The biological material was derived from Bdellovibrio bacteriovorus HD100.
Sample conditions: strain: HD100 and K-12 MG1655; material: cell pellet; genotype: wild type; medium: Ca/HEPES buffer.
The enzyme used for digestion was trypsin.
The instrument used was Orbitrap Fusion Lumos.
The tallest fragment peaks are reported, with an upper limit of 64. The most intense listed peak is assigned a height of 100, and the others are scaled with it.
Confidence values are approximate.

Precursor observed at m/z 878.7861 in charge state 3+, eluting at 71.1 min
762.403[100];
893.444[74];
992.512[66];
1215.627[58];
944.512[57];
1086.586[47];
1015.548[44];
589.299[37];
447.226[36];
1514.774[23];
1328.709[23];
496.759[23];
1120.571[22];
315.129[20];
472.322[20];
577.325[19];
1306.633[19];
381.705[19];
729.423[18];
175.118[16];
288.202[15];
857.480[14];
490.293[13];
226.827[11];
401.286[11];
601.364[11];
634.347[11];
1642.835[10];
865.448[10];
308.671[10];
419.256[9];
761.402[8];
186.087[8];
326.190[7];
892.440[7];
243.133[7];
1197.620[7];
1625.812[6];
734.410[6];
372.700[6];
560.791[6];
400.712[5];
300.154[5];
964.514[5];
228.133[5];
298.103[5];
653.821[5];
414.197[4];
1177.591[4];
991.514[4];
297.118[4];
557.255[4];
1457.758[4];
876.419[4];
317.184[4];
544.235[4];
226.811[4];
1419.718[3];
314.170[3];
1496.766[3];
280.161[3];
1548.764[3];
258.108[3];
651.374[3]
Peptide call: (tmtpro)-NASGQMVQGEIEAASQQEAIIR
Confidence: very high
PTMs: a TMTpro tag on the N-terminus
Elemental formula: C103[13C]7H185N31[15N]2O39S
Bonds covered: 21 of 21
From protein: PilC bacterial type II secretion system protein (pilC, Q6MMW2)
Position in protein: 10-31
Measured neutral mass: 2633.336 Da
Peak labels: [(762.40, "b5"), (893.44, "b6"), (992.51, "b7"), (1215.63, "y11"), (944.51, "y8"), (1086.59, "y10"), (1015.55, "y9"), (1514.77, "y14"), (1328.71, "y12"), (1120.57, "b8"), (315.13, "internal-QGE"), (472.32, "y4"), (577.33, "b3"), (1306.63, "b10"), (729.42, "y6"), (175.12, "y1"), (288.20, "y2"), (857.48, "y7"), (490.29, "b2"), (401.29, "y3"), (601.36, "y5"), (634.35, "b4"), (1642.84, "y15"), (865.45, "a6"), (419.26, "b1"), (186.09, "internal-GQ"), (243.13, "internal-EI"), (1197.62, "y11-18"), (1625.81, "y15-17"), (734.41, "a5"), (300.15, "internal-GEI"), (964.51, "a7"), (228.13, "internal-VQ"), (414.20, "internal-VQGE"), (1177.59, "b9"), (297.12, "internal-QGE-18"), (1457.76, "y13"), (876.42, "b6-17"), (1419.72, "b11"), (314.17, "internal-IEA"), (1496.77, "y14-18"), (1548.76, "b12"), (258.11, "internal-QE")]